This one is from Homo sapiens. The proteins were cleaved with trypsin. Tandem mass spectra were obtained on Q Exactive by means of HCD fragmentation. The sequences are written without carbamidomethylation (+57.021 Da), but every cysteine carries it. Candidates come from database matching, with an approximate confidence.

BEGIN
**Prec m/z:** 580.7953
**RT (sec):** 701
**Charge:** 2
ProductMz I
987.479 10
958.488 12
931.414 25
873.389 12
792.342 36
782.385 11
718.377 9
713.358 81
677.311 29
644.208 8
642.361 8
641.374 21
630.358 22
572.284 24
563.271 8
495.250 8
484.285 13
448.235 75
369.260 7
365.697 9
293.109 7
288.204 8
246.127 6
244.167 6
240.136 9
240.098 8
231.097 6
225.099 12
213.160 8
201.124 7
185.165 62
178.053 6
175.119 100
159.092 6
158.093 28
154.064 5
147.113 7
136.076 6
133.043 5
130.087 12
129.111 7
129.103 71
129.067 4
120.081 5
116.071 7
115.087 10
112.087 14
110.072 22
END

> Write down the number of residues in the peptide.
Its length is 9 residues.

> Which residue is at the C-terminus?
The residue is arginine (R).

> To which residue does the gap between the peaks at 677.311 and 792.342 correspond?
A residue mass of 115.027, that of aspartate (D), matches the observed gap of 115.031.

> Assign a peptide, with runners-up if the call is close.
#1 LVRDNDCLR (secure)

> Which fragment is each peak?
{"y1 +R": 175.119, "y2 +L": 288.204, "y3 +C": 448.235, "y4 +D": 563.271, "y5 +N": 677.311, "y6 +D": 792.342, "b2 +LV": 213.160, "b3 +R": 369.260, "b4 +D": 484.285, "b6 +ND": 713.358, "b7 +C": 873.389, "y1-NH3": 158.093, "y7-NH3": 931.414, "a2": 185.165, "precursor-NH3^2+": 572.284, "immonium R-NH3": 112.087, "immonium C(cam)": 133.043}

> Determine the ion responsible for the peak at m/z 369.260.
m/z 369.260: b3, the first 3 residues (LVR), charge 1+.

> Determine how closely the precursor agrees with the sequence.
m/z calculated: 580.7957. Resulting error: -0.6 ppm.